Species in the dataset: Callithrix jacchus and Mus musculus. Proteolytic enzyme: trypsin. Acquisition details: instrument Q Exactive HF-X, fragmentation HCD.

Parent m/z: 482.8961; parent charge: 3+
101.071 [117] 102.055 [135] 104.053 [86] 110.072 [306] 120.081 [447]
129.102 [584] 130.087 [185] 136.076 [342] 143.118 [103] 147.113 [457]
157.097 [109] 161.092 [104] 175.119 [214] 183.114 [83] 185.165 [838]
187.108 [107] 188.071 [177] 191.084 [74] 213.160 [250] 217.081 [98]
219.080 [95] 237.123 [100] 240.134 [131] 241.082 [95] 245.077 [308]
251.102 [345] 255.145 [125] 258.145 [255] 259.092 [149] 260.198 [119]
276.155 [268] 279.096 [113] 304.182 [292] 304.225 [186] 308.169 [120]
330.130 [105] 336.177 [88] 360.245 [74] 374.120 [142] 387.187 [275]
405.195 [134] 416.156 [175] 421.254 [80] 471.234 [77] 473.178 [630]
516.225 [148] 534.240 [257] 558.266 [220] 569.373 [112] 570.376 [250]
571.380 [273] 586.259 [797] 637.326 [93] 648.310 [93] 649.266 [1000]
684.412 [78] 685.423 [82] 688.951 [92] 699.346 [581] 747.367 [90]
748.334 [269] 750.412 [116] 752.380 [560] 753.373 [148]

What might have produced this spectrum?
DYHGILVDEEEK, near certain

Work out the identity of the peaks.
imm E 102.055
imm H 110.072
y1-H2O 129.102
y1-NH3 130.087
imm Y 136.076
y1 147.113
internal LV-CO 185.165
internal LV 213.160
internal DE-CO 217.081
internal EE-H2O 241.082
internal DE 245.077
a2 251.102
y2-H2O 258.145
internal EE 259.092
y2 276.155
b2 279.096
internal HGI 308.169
internal DEE 374.120
y3-H2O 387.187
y3 405.195
b3 416.156
internal HGIL 421.254
internal YHGI 471.234
b4 473.178
y4-H2O 516.225
y4 534.240
a5 558.266
b5 586.259
y5 649.266
b6 699.346
y6 748.334

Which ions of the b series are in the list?
b2, b3, b4, b5 and b6.

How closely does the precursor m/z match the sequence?
The m/z calculates to 482.8964, so the error is -0.7 ppm.

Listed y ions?
y1, y2, y3, y4, y5 and y6.

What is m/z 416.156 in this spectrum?
That peak, m/z 416.156, is b3: the first 3 residues (DYH), charge 1+.